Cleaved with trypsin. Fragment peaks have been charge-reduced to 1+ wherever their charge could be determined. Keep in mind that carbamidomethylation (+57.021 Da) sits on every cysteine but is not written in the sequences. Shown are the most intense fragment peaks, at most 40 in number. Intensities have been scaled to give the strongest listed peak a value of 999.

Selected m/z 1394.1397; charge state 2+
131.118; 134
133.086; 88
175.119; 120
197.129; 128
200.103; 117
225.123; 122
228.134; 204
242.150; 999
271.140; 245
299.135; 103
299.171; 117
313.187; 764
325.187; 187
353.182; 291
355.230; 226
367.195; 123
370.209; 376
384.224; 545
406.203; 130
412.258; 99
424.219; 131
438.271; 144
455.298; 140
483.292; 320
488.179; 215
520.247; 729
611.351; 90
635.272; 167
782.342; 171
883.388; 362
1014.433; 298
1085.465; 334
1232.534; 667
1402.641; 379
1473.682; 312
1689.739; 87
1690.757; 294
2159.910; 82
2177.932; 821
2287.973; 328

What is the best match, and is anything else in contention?
LQAAVQPGSMDSEAGIFAMTFDNSGSR
Posterior probability: 0.99

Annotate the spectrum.
175.119 → y1+
406.203 → y4+
520.247 → y5+
635.272 → y6+
782.342 → y7+
883.388 → y8+
1014.433 → y9+
1085.465 → y10+
1232.534 → y11+
1402.641 → y13+
1473.682 → y14+
1689.739 → y16+
242.150 → b2+
313.187 → b3+
384.224 → b4+
483.292 → b5+
611.351 → b6+
2159.910 → y21-NH3+
2287.973 → y22-NH3+
225.123 → b2-NH3+
367.195 → b4-NH3+
455.298 → a5+
200.103 → int. QA
228.134 → int. VQ
271.140 → int. QAA
299.171 → int. AVQ
325.187 → int. VQP
370.209 → int. QAAV
488.179 → int. PGSMD

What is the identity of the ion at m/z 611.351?
m/z 611.351 is due to b6+, that is, the first 6 residues (LQAAVQ), charge 1+.

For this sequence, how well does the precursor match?
Computed m/z 1394.1393, giving +0.3 ppm error.

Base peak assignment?
The m/z 242.150 peak is b2+, meaning the first 2 residues (LQ), charge 1+.